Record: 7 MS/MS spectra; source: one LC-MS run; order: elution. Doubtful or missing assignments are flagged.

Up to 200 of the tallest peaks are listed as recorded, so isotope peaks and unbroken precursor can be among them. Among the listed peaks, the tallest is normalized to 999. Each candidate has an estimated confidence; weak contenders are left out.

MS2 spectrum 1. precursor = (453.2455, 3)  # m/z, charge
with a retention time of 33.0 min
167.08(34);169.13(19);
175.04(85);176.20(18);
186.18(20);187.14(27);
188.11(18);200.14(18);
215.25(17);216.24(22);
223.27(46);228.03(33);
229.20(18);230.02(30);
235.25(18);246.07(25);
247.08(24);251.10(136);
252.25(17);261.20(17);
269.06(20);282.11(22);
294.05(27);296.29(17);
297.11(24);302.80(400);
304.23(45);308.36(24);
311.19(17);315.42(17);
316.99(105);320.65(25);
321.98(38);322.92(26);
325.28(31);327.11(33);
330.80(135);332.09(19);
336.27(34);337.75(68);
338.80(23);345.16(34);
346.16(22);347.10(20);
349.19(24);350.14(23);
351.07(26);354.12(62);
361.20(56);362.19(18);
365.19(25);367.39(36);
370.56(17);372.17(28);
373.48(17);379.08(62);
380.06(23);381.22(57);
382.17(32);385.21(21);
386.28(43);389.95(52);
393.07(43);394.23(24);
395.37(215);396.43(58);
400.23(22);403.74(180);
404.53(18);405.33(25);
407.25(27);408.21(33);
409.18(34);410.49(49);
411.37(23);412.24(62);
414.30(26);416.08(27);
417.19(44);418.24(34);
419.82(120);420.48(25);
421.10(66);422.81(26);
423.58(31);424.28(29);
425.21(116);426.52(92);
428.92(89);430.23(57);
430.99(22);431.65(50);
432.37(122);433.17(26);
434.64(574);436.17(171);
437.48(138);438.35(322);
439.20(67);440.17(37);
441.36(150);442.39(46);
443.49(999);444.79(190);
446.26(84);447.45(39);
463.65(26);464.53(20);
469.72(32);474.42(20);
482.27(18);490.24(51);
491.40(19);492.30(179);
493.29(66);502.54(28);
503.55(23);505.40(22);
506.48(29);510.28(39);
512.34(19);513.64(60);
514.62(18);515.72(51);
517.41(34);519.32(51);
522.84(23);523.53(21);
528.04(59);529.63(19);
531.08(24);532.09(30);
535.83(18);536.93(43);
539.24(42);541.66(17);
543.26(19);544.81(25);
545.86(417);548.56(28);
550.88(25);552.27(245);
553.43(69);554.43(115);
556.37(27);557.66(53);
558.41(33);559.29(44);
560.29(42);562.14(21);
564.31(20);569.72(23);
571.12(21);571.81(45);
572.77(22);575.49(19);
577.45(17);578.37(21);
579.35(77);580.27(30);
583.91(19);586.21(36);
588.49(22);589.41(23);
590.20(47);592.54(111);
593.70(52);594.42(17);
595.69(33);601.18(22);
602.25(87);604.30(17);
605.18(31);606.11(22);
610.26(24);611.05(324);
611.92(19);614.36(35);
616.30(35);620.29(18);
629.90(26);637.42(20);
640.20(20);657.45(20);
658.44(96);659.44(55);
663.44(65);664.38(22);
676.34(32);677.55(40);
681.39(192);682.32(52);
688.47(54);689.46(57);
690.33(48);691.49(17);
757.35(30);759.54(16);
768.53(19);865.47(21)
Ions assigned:
  175.04 y1
  552.27 y4
  681.39 y5
  554.43 y8++
  611.05 y9++
  251.10 b2
  492.30 b4
  403.74 b6++
  592.54 b9++
  493.29 b4 M+1
  553.43 y4 M+1
  682.32 y5 M+1
Peptide: HLQLK(cam)ETFER, moderate

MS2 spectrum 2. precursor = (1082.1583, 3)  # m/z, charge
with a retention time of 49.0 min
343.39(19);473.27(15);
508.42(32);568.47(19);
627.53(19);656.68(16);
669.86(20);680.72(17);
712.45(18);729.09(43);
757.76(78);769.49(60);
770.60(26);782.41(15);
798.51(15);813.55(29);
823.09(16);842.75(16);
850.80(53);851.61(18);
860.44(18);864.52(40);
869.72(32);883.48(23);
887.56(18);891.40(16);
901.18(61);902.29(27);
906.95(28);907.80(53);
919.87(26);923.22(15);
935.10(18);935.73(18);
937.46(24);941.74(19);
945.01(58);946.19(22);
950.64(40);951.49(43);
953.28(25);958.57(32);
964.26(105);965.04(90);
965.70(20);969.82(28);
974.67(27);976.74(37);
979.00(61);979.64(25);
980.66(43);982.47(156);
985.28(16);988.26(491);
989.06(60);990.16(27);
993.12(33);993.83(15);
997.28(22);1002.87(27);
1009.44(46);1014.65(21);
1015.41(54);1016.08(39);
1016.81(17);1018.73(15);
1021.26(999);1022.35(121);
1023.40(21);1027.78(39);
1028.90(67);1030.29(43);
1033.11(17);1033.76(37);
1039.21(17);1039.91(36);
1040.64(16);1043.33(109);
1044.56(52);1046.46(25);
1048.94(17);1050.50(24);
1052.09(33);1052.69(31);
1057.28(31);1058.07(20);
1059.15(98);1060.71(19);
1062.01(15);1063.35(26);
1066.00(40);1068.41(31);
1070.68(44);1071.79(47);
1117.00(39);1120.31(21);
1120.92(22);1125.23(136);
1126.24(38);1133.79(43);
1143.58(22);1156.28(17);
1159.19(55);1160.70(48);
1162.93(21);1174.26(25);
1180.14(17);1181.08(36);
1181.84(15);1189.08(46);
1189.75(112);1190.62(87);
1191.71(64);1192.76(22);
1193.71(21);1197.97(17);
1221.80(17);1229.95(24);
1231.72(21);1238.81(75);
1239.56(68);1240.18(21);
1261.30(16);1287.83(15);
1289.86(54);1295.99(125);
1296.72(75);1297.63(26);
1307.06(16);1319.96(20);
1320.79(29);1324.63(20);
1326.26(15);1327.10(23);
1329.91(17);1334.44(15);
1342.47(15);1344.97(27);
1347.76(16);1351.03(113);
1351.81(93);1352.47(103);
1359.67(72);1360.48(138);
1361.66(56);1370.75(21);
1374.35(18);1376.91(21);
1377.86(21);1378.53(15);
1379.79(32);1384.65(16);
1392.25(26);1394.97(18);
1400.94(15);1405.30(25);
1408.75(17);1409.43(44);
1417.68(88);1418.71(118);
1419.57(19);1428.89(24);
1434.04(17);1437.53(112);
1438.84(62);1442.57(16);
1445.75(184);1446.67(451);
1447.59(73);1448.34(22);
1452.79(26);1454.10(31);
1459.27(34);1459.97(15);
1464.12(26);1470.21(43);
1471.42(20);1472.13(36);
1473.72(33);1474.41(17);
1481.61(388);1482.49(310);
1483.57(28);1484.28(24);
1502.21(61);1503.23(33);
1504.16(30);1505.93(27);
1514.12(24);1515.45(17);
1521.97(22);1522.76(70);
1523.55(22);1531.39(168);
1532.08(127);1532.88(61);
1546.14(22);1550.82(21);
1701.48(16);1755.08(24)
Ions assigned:
  1043.33 y16++
  1295.99 y20++
  1445.75 y23++
  964.26 y23+++
  1481.61 y24++
  988.26 y24+++
  1021.26 y25+++
  1160.70 b11
  1446.67 b14
  1351.03 y21-H2O++ or y21-NH3++
  1360.48 b23-H2O++ or b23-NH3++
  1447.59 b14 M+1
Peptide: AIVAGDQNVEYKGTVWHK(cam)DC(cam)FTC(cam)SNC(cam)K, very low; AIVAGDQNVEYKGTVWH(cam)KDC(cam)FTC(cam)SNC(cam)K, very low; AIVAGDQNVEYK(cam)GTVWHKDC(cam)FTC(cam)SNC(cam)K, very low
Same sequence; the site is what is uncertain.

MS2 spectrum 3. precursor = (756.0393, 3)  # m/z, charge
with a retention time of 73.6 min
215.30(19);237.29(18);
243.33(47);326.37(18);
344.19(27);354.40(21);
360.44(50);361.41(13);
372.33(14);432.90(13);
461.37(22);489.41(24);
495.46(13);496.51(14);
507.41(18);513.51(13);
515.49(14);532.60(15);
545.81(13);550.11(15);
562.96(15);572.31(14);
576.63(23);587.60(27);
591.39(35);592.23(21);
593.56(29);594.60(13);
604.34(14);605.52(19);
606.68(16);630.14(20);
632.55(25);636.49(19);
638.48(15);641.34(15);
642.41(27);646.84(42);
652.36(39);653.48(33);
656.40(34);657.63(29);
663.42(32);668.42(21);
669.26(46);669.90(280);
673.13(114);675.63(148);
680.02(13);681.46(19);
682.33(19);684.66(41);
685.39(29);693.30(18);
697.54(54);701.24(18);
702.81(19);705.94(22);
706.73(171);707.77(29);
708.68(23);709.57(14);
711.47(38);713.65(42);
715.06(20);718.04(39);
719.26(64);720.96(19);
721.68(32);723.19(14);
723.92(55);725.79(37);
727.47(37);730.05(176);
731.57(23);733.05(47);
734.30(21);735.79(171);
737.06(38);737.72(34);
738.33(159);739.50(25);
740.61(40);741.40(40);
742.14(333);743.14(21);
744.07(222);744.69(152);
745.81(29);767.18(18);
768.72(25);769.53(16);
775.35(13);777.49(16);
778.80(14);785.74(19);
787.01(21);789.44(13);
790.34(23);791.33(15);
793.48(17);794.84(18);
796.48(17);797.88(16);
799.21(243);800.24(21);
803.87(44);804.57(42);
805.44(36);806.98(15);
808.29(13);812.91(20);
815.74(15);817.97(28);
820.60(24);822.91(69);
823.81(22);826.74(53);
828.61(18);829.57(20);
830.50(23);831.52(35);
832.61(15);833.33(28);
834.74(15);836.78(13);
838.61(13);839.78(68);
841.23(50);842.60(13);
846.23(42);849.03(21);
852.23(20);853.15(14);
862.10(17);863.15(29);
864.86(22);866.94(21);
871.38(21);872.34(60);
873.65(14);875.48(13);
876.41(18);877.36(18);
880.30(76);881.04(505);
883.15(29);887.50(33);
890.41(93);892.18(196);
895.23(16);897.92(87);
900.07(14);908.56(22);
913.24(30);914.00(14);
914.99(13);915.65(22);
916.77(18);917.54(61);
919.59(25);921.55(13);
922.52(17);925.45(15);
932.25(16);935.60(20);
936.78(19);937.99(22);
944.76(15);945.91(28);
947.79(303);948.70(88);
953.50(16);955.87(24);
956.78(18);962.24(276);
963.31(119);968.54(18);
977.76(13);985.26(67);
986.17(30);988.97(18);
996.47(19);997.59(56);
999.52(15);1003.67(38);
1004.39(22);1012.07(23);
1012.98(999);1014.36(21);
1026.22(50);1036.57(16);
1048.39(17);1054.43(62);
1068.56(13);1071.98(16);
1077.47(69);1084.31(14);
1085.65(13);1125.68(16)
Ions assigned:
  872.34 y6
  706.73 y11++
  742.14 y12++
  799.21 y13++
  962.24 y15++
  1012.98 y16++
  675.63 y16+++
  344.19 b3
Peptide: LETYYNATEPVISFYDK(cam)R, low; LETYYNATEPVISFYD(cam)KR, very low
Same sequence; the site is what is uncertain.

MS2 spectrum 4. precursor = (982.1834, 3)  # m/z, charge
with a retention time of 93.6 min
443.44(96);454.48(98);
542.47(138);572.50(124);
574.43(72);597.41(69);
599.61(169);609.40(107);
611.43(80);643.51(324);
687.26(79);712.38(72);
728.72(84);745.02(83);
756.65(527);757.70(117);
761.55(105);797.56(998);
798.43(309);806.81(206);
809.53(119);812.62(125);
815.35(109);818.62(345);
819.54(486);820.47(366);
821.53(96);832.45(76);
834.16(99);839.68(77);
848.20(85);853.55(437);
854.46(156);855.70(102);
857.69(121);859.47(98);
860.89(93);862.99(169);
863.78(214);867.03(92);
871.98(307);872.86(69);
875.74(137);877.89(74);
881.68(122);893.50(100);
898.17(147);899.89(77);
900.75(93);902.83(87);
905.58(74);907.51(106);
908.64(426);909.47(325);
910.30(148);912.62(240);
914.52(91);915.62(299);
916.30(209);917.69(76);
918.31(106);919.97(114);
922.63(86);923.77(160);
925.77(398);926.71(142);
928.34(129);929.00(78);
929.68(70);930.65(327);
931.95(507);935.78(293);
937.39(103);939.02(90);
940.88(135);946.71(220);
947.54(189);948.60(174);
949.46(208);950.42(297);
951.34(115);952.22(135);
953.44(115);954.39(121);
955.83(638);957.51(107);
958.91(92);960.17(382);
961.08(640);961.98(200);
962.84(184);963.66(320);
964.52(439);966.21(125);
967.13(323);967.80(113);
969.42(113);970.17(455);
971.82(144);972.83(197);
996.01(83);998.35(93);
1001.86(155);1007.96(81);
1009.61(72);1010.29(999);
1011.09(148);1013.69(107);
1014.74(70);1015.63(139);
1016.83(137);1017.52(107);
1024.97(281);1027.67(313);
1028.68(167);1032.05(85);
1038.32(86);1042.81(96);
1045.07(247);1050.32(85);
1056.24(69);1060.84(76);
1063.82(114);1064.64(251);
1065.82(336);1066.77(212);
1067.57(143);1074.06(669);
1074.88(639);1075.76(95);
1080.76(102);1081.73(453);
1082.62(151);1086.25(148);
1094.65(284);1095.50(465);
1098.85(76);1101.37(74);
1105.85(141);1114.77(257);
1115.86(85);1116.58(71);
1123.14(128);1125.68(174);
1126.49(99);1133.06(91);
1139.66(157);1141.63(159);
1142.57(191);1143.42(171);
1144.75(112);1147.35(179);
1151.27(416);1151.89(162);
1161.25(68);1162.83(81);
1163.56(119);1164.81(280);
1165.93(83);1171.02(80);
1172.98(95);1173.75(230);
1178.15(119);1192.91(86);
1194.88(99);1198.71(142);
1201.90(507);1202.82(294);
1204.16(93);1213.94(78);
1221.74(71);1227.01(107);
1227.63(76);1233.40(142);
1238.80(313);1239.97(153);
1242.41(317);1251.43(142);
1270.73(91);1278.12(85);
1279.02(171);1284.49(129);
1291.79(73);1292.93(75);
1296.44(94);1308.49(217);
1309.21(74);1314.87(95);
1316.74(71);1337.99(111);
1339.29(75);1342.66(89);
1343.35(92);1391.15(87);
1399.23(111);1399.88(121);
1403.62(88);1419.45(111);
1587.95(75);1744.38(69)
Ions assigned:
  443.44 y4
  542.47 y5
  643.51 y6
  756.65 y7
  1314.87 y13
  745.02 y15++
  902.83 y18++
  1391.15 y27++
  930.65 b8
  728.72 b13++
  871.98 b16++
  915.62 b17++
  1151.27 b22++
  1251.43 b24++
  1308.49 b25++
  1056.24 y21-H2O++
  797.56 b7-H2O
  912.62 y9 or b8-H2O
  1007.96 y20++ or b19-H2O++
  1027.67 y10 or b9
  1114.77 y11 or y22++
  1201.90 y12 or b23++
  757.70 y7 M+1
  798.43 b7-H2O M+1
Peptide: YRIPADVDPLTITSSLSSDGVLTVNGPR via the M+1 peak, high
Protein's organism: Mus musculus

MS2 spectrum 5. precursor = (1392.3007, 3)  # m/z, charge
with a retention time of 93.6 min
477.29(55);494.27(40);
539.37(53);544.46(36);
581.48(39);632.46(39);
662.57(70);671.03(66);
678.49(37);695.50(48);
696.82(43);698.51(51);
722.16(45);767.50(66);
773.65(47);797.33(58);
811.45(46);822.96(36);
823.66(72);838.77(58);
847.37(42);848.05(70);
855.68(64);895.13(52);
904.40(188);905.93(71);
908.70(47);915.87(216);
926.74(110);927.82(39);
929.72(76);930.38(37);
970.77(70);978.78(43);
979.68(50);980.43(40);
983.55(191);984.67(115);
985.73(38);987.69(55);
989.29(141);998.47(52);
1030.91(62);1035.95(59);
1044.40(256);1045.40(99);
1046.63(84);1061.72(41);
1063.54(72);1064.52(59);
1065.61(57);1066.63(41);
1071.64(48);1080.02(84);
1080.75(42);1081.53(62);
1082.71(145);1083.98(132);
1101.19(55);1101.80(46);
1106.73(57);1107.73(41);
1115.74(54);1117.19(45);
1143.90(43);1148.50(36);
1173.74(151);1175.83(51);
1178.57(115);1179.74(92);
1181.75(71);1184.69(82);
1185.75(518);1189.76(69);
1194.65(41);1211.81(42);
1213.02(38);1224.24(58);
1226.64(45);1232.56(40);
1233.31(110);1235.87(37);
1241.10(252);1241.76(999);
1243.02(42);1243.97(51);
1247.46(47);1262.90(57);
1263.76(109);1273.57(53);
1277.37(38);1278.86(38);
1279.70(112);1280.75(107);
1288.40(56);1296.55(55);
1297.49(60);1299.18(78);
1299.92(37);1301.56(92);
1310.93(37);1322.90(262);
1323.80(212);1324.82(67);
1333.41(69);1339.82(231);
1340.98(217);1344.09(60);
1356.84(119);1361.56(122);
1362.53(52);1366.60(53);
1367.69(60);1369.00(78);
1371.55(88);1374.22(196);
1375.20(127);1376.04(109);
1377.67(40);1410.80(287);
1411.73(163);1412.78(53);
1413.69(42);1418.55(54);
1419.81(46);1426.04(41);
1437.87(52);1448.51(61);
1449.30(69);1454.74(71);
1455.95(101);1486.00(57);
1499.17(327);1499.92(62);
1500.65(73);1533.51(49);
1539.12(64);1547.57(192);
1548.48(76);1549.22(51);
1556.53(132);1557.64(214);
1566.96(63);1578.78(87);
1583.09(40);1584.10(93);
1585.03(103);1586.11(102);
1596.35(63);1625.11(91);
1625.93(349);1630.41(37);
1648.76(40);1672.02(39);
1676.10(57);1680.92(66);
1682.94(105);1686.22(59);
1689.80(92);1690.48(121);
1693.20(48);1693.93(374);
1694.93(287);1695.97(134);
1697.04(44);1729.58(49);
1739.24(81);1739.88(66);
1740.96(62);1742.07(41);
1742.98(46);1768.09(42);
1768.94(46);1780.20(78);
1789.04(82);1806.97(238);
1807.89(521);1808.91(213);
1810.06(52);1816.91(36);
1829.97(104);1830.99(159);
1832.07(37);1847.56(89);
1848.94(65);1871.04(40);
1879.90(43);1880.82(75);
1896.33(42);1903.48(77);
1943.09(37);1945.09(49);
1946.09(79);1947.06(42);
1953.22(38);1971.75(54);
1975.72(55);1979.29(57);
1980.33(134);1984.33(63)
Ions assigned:
  581.48 y5
  695.50 y6
  823.66 y7
  983.55 y8
  1082.71 y9
  1211.81 y10
  1455.95 y12
  1585.03 y13
  1830.99 y15
  1946.09 y16
  1241.76 y22++
  1499.17 y27++
  1689.80 y30++
  1847.56 y33++
  698.51 b6
  926.74 b8
  1063.54 b9
  1178.57 b10
  1279.70 b11
  1410.80 b12
  1578.78 b14
  1693.93 b15
  1806.97 b16
  1080.02 b20++
  1547.57 b28++
  1789.04 b16-H2O or b32-H2O++
  927.82 b8 M+1
  984.67 y8 M+1
  1064.52 b9 M+1
  1179.74 b10 M+1
  1280.75 b11 M+1
  1411.73 b12 M+1
  1586.11 y13 M+1
  1694.93 b15 M+1
  1832.07 y15 M+1
  1947.06 y16 M+1
Peptide: AHC(cam)LSEVEHDTMPADLPAIAADFVEDQ(deam)EVC(cam)KNYAEAK, very low; AHC(cam)LSEVEHDTMPADLPAIAADFVEDQEVC(cam)KN(deam)YAEAK, very low
Same sequence; the site is what is uncertain.

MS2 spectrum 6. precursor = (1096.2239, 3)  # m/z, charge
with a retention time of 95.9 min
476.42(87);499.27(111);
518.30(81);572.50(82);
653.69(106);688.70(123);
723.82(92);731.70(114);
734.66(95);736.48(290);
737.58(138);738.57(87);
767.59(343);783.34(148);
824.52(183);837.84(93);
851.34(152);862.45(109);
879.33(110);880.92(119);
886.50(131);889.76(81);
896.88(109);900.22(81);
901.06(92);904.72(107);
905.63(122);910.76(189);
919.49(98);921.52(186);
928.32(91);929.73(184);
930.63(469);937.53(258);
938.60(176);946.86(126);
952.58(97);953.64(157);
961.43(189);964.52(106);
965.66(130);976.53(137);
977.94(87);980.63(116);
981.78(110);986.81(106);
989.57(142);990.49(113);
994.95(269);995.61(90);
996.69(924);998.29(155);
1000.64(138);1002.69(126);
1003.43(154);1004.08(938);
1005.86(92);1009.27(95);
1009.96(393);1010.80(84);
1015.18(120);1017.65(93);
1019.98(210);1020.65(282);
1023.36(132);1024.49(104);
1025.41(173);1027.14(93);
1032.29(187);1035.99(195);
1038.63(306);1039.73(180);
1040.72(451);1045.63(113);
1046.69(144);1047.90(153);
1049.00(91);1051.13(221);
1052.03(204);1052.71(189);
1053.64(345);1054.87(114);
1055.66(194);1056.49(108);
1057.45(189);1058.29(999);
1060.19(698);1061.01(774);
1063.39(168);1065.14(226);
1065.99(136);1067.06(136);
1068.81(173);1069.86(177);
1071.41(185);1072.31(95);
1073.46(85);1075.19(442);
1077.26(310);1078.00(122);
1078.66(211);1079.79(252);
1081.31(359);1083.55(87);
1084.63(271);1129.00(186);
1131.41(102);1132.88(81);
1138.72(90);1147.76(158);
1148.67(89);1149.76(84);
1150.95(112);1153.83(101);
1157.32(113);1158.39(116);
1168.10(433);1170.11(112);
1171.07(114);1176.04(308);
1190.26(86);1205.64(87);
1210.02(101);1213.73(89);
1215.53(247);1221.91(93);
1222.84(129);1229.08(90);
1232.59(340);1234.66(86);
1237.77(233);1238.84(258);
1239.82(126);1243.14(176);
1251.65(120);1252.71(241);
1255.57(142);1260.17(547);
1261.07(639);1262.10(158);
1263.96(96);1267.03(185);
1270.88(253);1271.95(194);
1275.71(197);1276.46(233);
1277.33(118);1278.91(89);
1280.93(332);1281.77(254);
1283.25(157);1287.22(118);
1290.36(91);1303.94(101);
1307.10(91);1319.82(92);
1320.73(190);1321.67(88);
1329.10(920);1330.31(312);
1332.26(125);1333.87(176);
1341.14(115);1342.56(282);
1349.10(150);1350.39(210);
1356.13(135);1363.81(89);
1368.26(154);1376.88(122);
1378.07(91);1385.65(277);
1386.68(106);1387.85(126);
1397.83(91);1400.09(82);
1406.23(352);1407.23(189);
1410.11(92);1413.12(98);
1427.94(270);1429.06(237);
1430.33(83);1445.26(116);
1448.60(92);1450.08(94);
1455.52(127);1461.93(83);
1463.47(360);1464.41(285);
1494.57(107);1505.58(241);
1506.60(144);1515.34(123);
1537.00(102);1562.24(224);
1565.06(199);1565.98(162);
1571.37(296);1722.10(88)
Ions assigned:
  476.42 y4
  736.48 y6
  952.58 y8
  1053.64 y9
  1075.19 y18++
  1176.04 y20++
  1232.59 y21++
  1261.07 y22++
  1329.10 y23++
  1494.57 y26++
  996.69 y26+++
  1058.29 y28+++
  767.59 b7
  824.52 b8
  937.53 b9
  1138.72 b11
  1237.77 b12
  1060.19 b19++
  1168.10 b21++
  1276.46 b23++
  1406.23 b25++
  1009.96 b27+++
  737.58 y6 M+1
  938.60 b9 M+1
Peptide: DLAGC(cam)IHGLSNVKLNEHFLN(deam)TTDFLDTIK, low; DLAGC(cam)IHGLSNVKLN(deam)EHFLNTTDFLDTIK, very low
Same sequence; the site is what is uncertain.
Protein's organism: Mus musculus

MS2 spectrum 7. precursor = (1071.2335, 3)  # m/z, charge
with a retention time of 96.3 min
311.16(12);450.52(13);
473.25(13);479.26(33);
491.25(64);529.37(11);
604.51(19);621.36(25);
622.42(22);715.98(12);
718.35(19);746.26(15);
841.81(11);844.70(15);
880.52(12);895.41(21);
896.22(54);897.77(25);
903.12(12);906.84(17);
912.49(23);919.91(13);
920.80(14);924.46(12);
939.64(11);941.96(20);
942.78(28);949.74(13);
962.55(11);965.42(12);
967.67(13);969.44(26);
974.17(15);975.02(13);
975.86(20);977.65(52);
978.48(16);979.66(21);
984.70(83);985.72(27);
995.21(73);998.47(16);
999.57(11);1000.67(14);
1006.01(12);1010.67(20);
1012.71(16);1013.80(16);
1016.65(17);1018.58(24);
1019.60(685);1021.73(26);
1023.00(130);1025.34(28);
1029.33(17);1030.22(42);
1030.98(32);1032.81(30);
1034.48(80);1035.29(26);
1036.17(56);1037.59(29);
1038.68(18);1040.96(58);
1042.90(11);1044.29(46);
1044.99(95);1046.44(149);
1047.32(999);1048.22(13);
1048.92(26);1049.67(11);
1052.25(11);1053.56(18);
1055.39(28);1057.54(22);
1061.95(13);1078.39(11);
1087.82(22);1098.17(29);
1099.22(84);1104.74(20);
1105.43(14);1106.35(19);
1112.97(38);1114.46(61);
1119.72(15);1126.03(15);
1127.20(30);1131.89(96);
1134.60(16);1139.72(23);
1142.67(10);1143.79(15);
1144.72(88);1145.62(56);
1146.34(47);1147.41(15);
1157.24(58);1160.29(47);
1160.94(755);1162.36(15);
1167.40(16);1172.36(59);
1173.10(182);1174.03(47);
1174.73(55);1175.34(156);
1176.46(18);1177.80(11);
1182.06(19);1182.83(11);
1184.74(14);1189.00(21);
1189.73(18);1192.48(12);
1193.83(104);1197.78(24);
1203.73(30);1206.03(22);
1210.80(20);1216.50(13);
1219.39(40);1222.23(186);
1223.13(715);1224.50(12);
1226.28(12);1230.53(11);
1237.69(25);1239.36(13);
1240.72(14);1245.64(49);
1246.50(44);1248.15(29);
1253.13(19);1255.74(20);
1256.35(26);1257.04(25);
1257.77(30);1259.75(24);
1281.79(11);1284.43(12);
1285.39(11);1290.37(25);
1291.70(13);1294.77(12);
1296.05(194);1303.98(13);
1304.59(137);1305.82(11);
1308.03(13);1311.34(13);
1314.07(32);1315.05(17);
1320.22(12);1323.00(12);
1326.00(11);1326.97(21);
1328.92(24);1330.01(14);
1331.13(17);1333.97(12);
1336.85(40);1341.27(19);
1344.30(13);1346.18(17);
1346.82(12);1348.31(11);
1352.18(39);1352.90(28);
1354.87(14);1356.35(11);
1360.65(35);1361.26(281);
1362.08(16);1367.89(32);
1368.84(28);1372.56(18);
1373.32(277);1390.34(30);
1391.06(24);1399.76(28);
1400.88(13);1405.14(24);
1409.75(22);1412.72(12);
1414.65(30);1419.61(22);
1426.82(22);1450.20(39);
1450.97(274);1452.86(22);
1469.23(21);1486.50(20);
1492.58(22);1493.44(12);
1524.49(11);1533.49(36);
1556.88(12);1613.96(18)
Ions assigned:
  491.25 y4
  984.70 y9
  1144.72 y10
  1257.77 y11
  1328.92 y12
  942.78 b19++
  1034.48 b21++
  1304.59 b26++
  1361.26 b27++
  1533.49 b30++
  1296.05 b26-H2O++
  985.72 y9 M+1
  1145.62 y10 M+1
  1330.01 y12 M+1
Peptide: ASLQELDLSSNKLGN(deam)AGIAALC(cam)PGLLLPSC(cam)K, very low; ASLQELDLSSN(deam)KLGNAGIAALC(cam)PGLLLPSC(cam)K, very low; ASLQ(deam)ELDLSSNKLGNAGIAALC(cam)PGLLLPSC(cam)K, very low
Same sequence; the site is what is uncertain.

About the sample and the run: The sample material stems from Mus musculus. Proteins were digested with trypsin. Precursors were fragmented using CID; instrument: LTQ Orbitrap Elite. Low-resolution MS/MS; allow 0.5 m/z on fragment masses.